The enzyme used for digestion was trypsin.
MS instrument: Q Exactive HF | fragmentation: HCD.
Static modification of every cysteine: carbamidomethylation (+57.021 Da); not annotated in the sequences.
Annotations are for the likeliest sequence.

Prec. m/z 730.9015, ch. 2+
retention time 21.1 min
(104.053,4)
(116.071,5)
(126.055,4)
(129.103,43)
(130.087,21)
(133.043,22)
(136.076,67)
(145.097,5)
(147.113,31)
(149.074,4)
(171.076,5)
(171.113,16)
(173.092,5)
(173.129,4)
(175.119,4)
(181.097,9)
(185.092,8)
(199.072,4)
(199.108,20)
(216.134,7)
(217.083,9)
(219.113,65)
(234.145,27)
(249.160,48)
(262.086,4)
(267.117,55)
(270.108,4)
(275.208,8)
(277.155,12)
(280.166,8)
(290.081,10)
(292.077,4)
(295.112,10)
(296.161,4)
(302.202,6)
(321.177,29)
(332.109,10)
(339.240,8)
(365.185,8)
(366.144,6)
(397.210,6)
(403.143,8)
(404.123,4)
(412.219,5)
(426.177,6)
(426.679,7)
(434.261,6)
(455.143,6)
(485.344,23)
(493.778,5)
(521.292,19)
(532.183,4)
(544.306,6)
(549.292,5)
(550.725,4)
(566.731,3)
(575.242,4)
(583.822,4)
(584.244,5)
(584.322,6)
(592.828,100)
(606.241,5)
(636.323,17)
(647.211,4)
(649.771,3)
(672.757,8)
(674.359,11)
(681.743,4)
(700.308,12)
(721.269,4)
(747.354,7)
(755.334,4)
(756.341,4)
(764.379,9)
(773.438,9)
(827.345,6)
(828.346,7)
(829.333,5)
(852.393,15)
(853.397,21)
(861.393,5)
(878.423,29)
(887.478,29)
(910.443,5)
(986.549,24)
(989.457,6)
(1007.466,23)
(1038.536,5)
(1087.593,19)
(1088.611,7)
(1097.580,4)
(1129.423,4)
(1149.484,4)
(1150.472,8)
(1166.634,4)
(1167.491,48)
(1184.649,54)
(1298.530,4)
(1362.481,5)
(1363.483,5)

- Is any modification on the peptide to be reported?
  No modifications to list.

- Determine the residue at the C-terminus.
  It is lysine (K).

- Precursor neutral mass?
  Taking the proton mass 1.00728 off the m/z and then multiplying by 2 gives 1459.788 Da.

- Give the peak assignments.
  - 147.113: y1 +K
- 275.208: y2 +K
- 485.344: y4 +PL
- 773.438: y6 +CQ
- 887.478: y7 +N
- 986.549: y8 +V
- 493.778: y8²⁺
- 1087.593: y9 +T
- 544.306: y9²⁺
- 1184.649: y10 +P
- 592.828: y10²⁺
- 674.359: y11²⁺ +Y
- 277.155: b2 +IY
- 129.103: y1-H2O
- 130.087: y1-NH3
- 1166.634: y10-H2O
- 583.822: y10-H2O²⁺
- 249.160: a2
- 339.240: PLK internal
- 403.143: NCQ internal
- 412.219: PTVN internal
- 700.308: PTVNCQ internal
- 133.043: immonium C(cam)
- 136.076: immonium Y
- 584.322: y10-H2O²⁺+i

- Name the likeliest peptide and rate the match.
  IYPTVNCQPLKK (0.99)
Probable second peptide in the scan: YMCENQDSISSK/2 at m/z 731.30, with y2 234.145, b2 295.112, y3 321.177, y4 434.261, b3 455.143, y5 521.292, y6 636.323, y7 764.379, y8 878.423, y9 1007.466, y10 1167.491, y11 1298.530